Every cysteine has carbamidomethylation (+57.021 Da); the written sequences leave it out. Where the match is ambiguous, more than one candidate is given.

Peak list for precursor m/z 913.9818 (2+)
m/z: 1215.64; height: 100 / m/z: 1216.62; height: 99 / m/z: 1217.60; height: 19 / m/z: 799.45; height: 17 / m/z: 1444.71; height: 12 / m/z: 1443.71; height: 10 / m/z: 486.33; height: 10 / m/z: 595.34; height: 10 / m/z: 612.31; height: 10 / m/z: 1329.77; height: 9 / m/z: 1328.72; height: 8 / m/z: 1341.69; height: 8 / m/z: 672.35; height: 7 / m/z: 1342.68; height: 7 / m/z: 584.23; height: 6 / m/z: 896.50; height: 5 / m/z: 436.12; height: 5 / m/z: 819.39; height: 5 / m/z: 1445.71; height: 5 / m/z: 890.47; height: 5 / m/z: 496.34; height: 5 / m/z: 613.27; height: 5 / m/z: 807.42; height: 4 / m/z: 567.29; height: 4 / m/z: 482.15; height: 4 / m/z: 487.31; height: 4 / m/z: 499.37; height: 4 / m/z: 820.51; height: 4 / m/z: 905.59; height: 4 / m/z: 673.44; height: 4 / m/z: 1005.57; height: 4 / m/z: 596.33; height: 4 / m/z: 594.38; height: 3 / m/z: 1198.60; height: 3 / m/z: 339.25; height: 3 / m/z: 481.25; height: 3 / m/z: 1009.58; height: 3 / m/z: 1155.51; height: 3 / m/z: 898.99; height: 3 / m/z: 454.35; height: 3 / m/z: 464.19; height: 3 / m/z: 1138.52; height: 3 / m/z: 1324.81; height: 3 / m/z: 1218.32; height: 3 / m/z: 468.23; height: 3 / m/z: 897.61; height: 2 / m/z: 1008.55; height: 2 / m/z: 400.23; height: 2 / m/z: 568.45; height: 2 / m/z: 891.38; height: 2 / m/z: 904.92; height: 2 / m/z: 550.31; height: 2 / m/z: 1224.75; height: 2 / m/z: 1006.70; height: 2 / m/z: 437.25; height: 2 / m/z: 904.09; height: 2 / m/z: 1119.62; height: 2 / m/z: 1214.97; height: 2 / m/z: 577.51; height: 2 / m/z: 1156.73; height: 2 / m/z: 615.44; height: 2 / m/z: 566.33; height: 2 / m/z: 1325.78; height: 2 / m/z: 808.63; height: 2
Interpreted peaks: 486.33 (y4+), 615.44 (y5+), 672.35 (y6+), 819.39 (y7+), 890.47 (y8+), 1005.57 (y9+), 1215.64 (y11+), 1328.72 (y12+), 1443.71 (y13+), 807.42 (y15++), 499.37 (b5+), 612.31 (b6+), 1008.55 (b10+), 1155.51 (b11+), 1341.69 (b13+), 468.23 (y4-H2O+), 1198.60 (y11-NH3+), 481.25 (b5-H2O+), 482.15 (b5-NH3+), 594.38 (b6-H2O+), 595.34 (b6-NH3+), 1138.52 (b11-NH3+), 487.31 (y4+ M+1), 596.33 (b6-NH3+ M+1), 613.27 (b6+ M+1), 673.44 (y6+ M+1), 891.38 (y8+ M+1), 1006.70 (y9+ M+1), 1329.77 (y12+ M+1), 1342.68 (b13+ M+1)
Best hit: VNGIDIPLDAFGEPLEK
Confidence: 99%
PTMs: none
Chemical formula: C83H131N19O27
Precursor error: +1.6 ppm
Bonds covered: 10 of 16
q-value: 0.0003
From protein: NAD(P)-binding domain-containing protein (KP509_02G093000, A0A8T2VGU6)
Position in protein: 248-264
Species: Ceratopteris richardii
Neutral mass: 1825.949 Da
Order not shown by the fragments: V1-N2, G3-I4, P7-L8, P14-K17

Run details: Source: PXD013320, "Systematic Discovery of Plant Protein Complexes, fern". The sample derives from Ceratopteris richardii. Sample details: run type: fraction series; material: frond extract; extract: native extract, size exclusion chromatography. The proteins had been digested by trypsin. Spectra from Orbitrap Fusion. Fragment m/z values are accurate only to about 0.5.